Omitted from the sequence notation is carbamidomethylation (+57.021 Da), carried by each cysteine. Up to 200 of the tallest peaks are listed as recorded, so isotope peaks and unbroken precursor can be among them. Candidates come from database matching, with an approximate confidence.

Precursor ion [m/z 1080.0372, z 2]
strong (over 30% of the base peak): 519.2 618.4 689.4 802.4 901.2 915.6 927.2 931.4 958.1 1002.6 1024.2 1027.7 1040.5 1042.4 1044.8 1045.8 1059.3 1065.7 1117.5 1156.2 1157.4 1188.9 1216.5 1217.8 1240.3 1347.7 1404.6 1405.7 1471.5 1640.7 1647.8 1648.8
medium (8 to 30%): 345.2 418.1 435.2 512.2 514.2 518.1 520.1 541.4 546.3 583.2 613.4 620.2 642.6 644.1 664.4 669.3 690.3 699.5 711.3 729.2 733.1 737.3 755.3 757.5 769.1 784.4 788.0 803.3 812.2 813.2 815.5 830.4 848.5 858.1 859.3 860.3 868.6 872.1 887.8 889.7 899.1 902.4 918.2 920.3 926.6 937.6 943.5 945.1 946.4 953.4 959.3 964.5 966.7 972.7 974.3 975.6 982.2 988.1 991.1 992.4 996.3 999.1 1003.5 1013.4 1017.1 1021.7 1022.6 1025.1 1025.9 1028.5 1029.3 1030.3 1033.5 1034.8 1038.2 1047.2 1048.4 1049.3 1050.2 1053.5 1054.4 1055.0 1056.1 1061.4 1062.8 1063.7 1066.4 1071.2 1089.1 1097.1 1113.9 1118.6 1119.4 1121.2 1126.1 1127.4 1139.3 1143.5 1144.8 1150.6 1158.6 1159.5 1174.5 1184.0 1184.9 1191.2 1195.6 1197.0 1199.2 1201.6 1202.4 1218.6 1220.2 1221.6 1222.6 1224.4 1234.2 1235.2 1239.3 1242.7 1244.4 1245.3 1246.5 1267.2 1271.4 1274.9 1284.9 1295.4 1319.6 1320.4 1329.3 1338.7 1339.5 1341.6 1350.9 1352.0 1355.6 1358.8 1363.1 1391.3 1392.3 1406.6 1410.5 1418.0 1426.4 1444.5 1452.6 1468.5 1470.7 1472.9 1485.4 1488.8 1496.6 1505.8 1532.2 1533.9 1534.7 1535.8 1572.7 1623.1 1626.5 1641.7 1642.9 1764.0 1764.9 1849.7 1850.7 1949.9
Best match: LPVSDGGEGMVDSLLAVTGGER (very strong)
Mods: none
Precursor mass error: +1.0 ppm
Matched intensity: 29%
Bonds covered: 14 of 21
Protein: Glycerate kinase (B2M23_19700, A0AAC9QXK1)
Taxon: Eubacterium limosum
Measured neutral mass: 2158.060 Da
Order taken from the database: L1-V3, S4-D5, G19-R22
Ions assigned: 418.1 y4; 519.2 y5; 618.4 y6; 689.4 y7; 802.4 y8; 915.6 y9; 1002.6 y10; 1117.5 y11; 1216.5 y12; 1347.7 y13; 1404.6 y14; 1533.9 y15; 1647.8 y17; 1849.7 y19; 512.2 b5; 755.3 b8; 812.2 b9; 943.5 b10; 1042.4 b11; 1244.4 b13; 1470.7 b15; 1640.7 b17; 737.3 b8-H2O; 1452.6 b15-H2O; 784.4 a9 or y8-H2O; 1071.2 p-H2O 2+; 520.1 y5 iso1; 690.3 y7 iso1; 803.3 y8 iso1; 813.2 b9 iso1; 1003.5 y10 iso1; 1118.6 y11 iso1; 1245.3 b13 iso1; 1405.7 y14 iso1; 1641.7 b17 iso1; 1648.8 y17 iso1; 1850.7 y19 iso1

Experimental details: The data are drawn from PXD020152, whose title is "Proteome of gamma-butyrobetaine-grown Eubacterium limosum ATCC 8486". Organism of origin: Eubacterium limosum. Proteins were digested with trypsin. Recorded on Orbitrap Fusion. Fragment m/z values are accurate only to about 0.5.